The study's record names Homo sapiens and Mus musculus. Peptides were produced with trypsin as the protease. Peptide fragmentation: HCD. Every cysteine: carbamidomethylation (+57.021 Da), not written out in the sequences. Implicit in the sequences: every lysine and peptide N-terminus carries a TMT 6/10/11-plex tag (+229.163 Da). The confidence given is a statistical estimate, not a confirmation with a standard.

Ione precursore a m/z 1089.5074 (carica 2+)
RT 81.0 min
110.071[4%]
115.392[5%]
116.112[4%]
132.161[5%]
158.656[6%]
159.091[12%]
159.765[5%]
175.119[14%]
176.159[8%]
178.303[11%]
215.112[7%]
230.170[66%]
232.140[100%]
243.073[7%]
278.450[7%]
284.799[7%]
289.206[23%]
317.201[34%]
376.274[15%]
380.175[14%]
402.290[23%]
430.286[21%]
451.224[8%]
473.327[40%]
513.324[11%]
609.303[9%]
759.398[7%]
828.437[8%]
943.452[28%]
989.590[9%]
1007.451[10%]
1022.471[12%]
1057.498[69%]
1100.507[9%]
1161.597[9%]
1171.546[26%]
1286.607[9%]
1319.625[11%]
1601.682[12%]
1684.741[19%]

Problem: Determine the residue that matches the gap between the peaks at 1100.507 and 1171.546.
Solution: A residue mass of 71.037, that of alanine (A), matches the observed gap of 71.039.

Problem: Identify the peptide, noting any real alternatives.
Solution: SLM[+15.9949]GEEDAFSAWYVDGR
Confidence in the match: 0.99

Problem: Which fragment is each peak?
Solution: 159.091 -> Imm-W | 175.119 -> y1 | 215.112 -> y2-NH3 | 230.170 -> cleaved tag | 232.140 -> y2 | 289.206 -> a1 | 317.201 -> b1 | 402.290 -> a2 | 430.286 -> b2 | 513.324 -> b3-CH4SO | 609.303 -> y5 | 943.452 -> b7-CH4SO | 1007.451 -> b7 | 1057.498 -> parent-CH4SO^2 | 1100.507 -> y9 | 1171.546 -> y10 | 1319.625 -> b11-CH4SO | 1601.682 -> y14

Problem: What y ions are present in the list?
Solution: y1, y2, y5, y9, y10 and y14.